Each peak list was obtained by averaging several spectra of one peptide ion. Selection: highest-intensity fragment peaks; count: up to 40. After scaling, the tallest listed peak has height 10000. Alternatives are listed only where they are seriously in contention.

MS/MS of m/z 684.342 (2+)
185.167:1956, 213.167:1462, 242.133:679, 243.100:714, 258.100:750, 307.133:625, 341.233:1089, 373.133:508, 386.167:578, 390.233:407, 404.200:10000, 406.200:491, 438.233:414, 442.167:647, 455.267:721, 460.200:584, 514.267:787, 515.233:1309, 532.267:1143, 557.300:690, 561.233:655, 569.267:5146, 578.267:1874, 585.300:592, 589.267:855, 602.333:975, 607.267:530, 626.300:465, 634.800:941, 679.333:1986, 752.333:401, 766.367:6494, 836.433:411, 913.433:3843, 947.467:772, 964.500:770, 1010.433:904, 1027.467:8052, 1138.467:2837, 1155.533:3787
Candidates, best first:
1) VLQNFSFQPC[Carbamidomethyl]K	secure
Modified residues: carbamidomethylation on C10
Molecular formula: C62H94N16O17S
Bond coverage: 8 of 10
Residues the ladder does not order: P9-K11
What each peak is: y(3) at 404.200; y(4) at 532.267; y(5) at 679.333; y(6) at 766.367; y(7) at 913.433; y(8) at 1027.467; y(9) at 1155.533; y(9)^2 at 578.267; y(10)^2 at 634.800; b(2) at 213.167; b(3) at 341.233; b(4) at 455.267; b(5) at 602.333; b(7) at 836.433; b(8) at 964.500; y(4)-NH3 at 515.233; y(8)-NH3 at 1010.433; y(9)-H2O^2 at 569.267; y(10)-NH3^2 at 626.300; b(4)-NH3 at 438.233; b(5)-NH3 at 585.300; b(8)-NH3 at 947.467; a(2) at 185.167

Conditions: The analysed material came from Rattus norvegicus. Dissociation method: CID.